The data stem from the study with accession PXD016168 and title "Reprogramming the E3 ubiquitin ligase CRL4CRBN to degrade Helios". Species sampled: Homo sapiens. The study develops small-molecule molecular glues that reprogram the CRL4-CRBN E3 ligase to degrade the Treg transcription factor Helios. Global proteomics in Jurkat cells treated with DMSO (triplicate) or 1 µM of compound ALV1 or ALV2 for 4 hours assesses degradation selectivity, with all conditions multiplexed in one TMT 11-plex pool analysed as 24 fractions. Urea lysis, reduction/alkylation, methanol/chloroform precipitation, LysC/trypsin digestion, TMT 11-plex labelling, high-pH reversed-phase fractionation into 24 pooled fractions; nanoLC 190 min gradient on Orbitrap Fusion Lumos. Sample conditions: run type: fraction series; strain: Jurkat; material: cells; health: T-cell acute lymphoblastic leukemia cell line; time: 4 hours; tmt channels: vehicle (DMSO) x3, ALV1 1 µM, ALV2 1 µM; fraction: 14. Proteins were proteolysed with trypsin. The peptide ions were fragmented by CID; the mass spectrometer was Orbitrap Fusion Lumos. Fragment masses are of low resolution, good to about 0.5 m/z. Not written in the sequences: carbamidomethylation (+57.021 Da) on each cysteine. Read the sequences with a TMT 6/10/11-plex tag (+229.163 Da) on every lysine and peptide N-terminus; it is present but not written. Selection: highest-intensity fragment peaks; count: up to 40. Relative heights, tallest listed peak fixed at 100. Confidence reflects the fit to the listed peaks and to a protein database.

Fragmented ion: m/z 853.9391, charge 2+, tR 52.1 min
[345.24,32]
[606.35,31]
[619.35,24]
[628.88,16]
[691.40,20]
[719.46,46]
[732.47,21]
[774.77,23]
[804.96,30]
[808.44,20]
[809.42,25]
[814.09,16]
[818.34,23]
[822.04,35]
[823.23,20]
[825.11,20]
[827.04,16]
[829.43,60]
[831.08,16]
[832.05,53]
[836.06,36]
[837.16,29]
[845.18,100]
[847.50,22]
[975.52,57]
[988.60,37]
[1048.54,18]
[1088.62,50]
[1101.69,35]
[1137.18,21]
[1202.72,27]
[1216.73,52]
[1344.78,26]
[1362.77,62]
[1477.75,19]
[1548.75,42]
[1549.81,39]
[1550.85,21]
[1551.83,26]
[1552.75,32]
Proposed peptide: DCTLQQLQQSTR - 0.99
Theoretical neutral mass: 1705.8620 Da
Mass error: +1.0 ppm
Backbone bonds with an ion: 9 of 11
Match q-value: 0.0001
Protein: DNA repair protein REV1 (REV1, Q9UBZ9)
Species: Homo sapiens
Neutral mass: 1705.864 Da
Annotated peaks:
- b1, 345.24
- b3, 606.35
- y5, 619.35
- a4, 691.40
- b4, 719.46
- y6, 732.47
- b5-H2O, 829.43
- prec-H2O++, 845.18
- b5, 847.50
- b6, 975.52
- y8, 988.60
- b7, 1088.62
- y9, 1101.69
- y10, 1202.72
- b8, 1216.73
- b9, 1344.78
- y11, 1362.77